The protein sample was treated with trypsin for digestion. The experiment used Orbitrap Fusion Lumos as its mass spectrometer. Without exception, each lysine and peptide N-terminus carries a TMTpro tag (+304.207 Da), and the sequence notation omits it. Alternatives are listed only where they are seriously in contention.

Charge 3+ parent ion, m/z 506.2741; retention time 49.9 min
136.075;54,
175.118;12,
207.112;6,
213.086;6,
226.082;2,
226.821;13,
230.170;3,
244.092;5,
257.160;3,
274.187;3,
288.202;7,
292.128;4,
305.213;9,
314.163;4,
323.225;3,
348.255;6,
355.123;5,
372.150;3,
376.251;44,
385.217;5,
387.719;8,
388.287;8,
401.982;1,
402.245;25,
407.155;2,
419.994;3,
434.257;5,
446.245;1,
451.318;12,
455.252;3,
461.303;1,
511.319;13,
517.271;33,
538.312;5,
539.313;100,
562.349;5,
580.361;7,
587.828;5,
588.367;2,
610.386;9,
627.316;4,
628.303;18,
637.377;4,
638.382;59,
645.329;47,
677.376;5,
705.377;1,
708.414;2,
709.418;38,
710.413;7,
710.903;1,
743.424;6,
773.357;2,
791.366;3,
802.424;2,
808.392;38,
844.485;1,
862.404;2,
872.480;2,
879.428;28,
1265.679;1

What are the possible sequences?
AYVAYQDQVR (0.99)

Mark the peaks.
imm(Y): 136.075
y1: 175.118
QD internal: 244.092
y2-NH3: 257.160
y2: 274.187
YQ internal: 292.128
whole tag: 305.213
y5-H2O 2+: 314.163
a1: 348.255
QDQ internal: 372.150
b1: 376.251
y3-NH3: 385.217
y3: 402.245
YQD internal: 407.155
a2: 511.319
y4: 517.271
b2: 539.313
a3: 610.386
y5-H2O: 627.316
y5-NH3: 628.303
b3: 638.382
y5: 645.329
b4: 709.418
y6-NH3: 791.366
y6: 808.392
a5: 844.485
y7-NH3: 862.404
b5: 872.480
y7: 879.428

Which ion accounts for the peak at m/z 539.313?
The annotation at m/z 539.313 is b2, which stands for the first 2 residues (AY), charge 1+.